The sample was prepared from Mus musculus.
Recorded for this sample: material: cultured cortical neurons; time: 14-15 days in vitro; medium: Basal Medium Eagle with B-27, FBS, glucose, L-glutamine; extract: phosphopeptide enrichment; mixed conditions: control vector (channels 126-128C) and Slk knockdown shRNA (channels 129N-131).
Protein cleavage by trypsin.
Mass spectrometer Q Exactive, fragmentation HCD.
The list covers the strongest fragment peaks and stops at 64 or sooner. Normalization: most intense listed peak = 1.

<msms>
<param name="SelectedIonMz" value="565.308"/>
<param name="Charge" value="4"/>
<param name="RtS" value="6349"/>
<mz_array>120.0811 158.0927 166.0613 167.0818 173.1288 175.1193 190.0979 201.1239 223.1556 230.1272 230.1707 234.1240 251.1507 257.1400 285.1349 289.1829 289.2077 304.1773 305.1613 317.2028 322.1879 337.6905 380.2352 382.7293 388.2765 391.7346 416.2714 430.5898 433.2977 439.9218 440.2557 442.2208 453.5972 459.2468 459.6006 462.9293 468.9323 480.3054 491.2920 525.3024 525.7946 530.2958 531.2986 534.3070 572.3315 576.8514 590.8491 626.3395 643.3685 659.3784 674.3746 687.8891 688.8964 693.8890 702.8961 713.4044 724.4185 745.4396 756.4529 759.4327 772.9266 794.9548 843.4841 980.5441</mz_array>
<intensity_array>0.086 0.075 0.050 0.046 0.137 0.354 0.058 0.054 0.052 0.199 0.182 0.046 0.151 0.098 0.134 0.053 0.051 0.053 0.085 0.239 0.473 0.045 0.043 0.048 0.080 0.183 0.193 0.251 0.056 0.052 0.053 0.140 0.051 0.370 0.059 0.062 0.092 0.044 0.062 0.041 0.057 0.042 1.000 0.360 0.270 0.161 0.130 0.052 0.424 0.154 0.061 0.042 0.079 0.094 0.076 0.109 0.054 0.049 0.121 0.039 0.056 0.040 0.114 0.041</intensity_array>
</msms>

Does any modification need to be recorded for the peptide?
Yes, the peptide is modified: a TMT 6/10/11-plex tag on the N-terminus and phosphorylation on S5.

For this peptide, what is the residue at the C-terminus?
R (arginine).

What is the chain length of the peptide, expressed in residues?
Residues: 17.

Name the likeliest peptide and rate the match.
{"[TMT6plex]-SVDIS[Phospho]PTRLHSLALHFR": 0.95}

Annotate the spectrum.
531.30: b3, 322.19: y2, 643.37: y5, 459.25: y3, 534.31: b8-H3PO4(2+), 175.12: y1, 572.33: y4, 317.20: b1, 230.13: y3(2+), 416.27: b2, 230.17: tag ion, 659.38: b10-H3PO4(2+), 251.15: LH internal, 442.22: y3-NH3, 173.13: SL-CO internal, 285.13: HF internal, 590.85: b9-H3PO4(2+), 756.45: y6, 843.48: y7, 713.40: b5-H3PO4, 257.14: HF-CO internal, 120.08: immonium F, 305.16: y2-NH3, 388.28: a2, 702.90: b11-H3PO4(2+), 158.09: y1-NH3, 724.42: y12(2+), 201.12: SL internal, 304.18: y2-H2O, 223.16: LH-CO internal, 626.34: y5-NH3, 289.21: a1, 980.54: y8, 794.95: b13-H3PO4(2+), 759.43: b12-H3PO4(2+)

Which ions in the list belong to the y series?
y1, y2, y3, y4, y5, y6, y7, y8 and y12.

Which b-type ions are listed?
b1, b2 and b3.